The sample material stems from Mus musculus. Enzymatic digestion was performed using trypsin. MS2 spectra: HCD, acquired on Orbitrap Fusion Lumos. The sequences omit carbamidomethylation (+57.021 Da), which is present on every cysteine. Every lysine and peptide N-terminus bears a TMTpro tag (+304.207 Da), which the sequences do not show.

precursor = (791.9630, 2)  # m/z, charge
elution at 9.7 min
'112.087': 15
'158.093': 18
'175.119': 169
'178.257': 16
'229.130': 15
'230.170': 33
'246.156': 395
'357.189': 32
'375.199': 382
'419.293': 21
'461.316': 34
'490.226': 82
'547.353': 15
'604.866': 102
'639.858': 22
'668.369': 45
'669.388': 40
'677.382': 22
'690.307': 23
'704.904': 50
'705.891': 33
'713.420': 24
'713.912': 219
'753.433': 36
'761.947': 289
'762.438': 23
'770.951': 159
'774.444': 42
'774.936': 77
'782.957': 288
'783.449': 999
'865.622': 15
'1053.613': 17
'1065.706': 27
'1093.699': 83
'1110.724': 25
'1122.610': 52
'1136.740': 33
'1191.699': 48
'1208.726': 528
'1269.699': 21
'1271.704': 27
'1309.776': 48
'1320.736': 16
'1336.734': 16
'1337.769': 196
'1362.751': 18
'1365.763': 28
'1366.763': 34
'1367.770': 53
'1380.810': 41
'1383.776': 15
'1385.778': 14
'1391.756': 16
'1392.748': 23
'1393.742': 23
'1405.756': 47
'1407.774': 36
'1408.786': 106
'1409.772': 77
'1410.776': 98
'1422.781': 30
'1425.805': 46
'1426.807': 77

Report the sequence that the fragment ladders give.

The precursor sits at m/z 791.9630 with charge 2+, so the neutral mass is 1581.911 Da.

y series, reading in from the C-terminus, initial value water plus a proton (19.018):
y1 175.119: +156.101 = R
y2 246.156: +71.037 = A
y3 375.199: +129.043 = E
y4 490.226: +115.027 = D
y6 690.307: +200.081 = a mass that would fit A + E
y7 1122.610: +432.303 = K(+304.21)
What remains between the final y ion and the whole peptide (MH+)? 460.31 = R with the terminal +304.21

b series, N-terminal end first, starting from the mass of a proton (1.007):
b1 461.316: +460.309 = R with the terminal +304.21
b(n) 1093.699: +632.383 = a gap (residues unknown)
b(n) 1208.726: +115.027 = D
b(n) 1337.769: +129.043 = E
Subtracting water and the last b ion from MH+: 227.14 = a mass that would fit A + R, or L/I + N, or Q + V

Sequence with mass gaps: RK{200.081}DEAR.

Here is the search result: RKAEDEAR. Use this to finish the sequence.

200.081 Da is AE, whose residues add up to 200.080.
The peptide's calculated mass is 1581.908 Da.

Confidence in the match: firm, 99%
Fragment annotation:
ion	m/z
y1 +R	175.119
y2 +A	246.156
y3 +E	375.199
y4 +D	490.226
y6 +AE	690.307
y7 +K	1122.610
b1 +R	461.316
b4 +KAE	1093.699
b4++	547.353
b5 +D	1208.726
b5++	604.866
b6 +E	1337.769
b6++	669.388
b7++ +A	704.904
y1-NH3	158.093
y2-NH3	229.130
y3-H2O	357.189
b5-NH3	1191.699
b6-NH3	1320.736
a2	865.622
a4	1065.706
a6	1309.776
prec-H2O++	782.957
prec-NH3++	783.449
imm. R-NH3	112.087